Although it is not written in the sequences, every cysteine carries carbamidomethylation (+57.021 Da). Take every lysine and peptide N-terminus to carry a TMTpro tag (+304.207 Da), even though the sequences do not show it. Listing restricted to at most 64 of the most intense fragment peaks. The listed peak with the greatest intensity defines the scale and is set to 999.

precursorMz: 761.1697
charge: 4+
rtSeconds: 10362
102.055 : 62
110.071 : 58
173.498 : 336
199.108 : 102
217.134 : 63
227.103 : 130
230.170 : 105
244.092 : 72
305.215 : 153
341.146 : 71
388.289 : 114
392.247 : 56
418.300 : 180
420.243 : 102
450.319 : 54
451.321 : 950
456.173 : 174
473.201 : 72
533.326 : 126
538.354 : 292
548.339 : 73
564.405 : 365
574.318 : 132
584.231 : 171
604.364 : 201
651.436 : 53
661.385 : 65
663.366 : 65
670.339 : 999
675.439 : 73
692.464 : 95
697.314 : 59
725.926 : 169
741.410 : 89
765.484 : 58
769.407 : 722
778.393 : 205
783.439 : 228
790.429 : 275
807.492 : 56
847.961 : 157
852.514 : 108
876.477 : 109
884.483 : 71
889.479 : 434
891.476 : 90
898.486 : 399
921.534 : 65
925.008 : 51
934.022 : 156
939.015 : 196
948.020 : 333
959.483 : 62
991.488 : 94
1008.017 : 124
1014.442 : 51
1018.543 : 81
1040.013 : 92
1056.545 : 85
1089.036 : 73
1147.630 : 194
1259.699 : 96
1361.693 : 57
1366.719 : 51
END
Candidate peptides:
1. DLAGELDKDETVPENDQIK 99%
PTMs: only the fixed ones; Precursor error: +3.6 ppm; Intensity explained: 55%; Bond coverage: 16 of 18; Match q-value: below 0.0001; Protein's organism: Mus musculus; Measured neutral mass: 3040.650 Da
Peak labels:
mz,ion
451.321,y1
564.405,y2
692.464,y3
807.492,y4
921.534,y5
1147.630,y7
574.318,y7++
420.243,b1
533.326,b2
604.364,b3
661.385,b4
790.429,b5
1018.543,b7
725.926,b8++
783.439,b9++
847.961,b10++
898.486,b11++
948.020,b12++
675.439,y3-NH3
889.479,b11-H2O++
939.015,b12-H2O++
392.247,a1
199.108,int(PE-CO)
227.103,int(PE)
244.092,int(EN)
341.146,int(PEN)
456.173,int(PEND)
548.339,int(DK)
584.231,int(PENDQ)
663.366,int(DKD)
697.314,int(PENDQI)
102.055,E immonium
305.215,tag ion
Likely interfering peptide: SYDVPPPPM[Oxidation]EPDHPFYSNISK/4 at m/z 761.13, with y2 538.354, y3 651.436, b3 670.339, y4 765.484, b4 769.407, y5 852.514, y8 1259.699

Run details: Organism of origin: Mus musculus. The proteins underwent trypsin digestion. Measured on Orbitrap Fusion (HCD).